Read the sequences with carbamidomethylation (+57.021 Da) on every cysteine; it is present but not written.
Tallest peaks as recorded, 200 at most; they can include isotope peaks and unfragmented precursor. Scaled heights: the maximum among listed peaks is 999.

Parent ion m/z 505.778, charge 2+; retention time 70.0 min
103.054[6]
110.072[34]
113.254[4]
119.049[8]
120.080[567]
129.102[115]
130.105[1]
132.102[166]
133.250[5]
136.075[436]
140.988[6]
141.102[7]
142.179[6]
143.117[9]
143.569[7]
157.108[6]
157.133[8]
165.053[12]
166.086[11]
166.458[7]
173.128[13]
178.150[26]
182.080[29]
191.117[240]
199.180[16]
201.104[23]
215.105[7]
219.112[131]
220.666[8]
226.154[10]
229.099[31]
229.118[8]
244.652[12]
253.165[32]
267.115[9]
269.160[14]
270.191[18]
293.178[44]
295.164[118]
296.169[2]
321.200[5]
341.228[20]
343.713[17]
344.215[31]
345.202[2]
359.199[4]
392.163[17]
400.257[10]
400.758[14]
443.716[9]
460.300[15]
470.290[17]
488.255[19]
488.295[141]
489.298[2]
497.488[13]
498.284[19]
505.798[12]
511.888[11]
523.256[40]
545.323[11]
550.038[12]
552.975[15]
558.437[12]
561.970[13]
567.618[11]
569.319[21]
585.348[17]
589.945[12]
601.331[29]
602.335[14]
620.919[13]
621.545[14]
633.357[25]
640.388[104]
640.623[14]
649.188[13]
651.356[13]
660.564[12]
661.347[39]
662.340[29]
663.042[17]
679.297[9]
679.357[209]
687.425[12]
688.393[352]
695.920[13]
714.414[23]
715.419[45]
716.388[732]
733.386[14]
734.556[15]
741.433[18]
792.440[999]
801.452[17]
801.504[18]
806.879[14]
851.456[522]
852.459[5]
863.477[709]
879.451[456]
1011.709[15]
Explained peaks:
y1 +L 132.102
y2 +Y 295.164
y4 +PM 523.256
y5 +R 679.357
y6 +I 792.440
y7 +A 863.477
b2 +FA 219.112
b4 +IR 488.295
b4²⁺ 244.652
b5 +P 585.348
b5²⁺ 293.178
b6 +M 716.388
b7 +Y 879.451
b2-H2O 201.104
b4-H2O 470.290
a2 191.117
a4 460.300
a6 688.393
a7 851.456
int(PM) 229.099
int(IR) 270.191
int(AIR) 341.228
int(PMY) 392.163
int(IRPM) 498.284
imm F 120.080
imm Y 136.075
y2 isotope 296.169
b4 isotope 489.298
a7 isotope 852.459
Top candidate: FAIRPMYL
Confidence: 99%
PTMs: none
Formula: C49H75N11O10S
Calculated mass: 1009.5419 Da
Cleavages seen: 7 of 7
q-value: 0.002
Source protein: E3 ubiquitin-protein ligase synoviolin (SYVN1, Q86TM6)
Position in protein: 243-250
Order taken from the database: none

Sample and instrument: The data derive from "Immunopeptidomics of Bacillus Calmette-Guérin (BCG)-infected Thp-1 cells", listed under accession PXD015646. Sample conditions: organism: Homo sapiens infected with Mycobacterium bovis BCG; strain: THP-1; material: macrophage-like cells (PMA-differentiated); treatment: infection with BCG-GFP; extract: HLA class I-bound peptides (W6/32 immunoprecipitation); fraction: pooled even HPLC fractions. A protease was not used on the sample before the peptides were measured. Acquired on Orbitrap Fusion Lumos.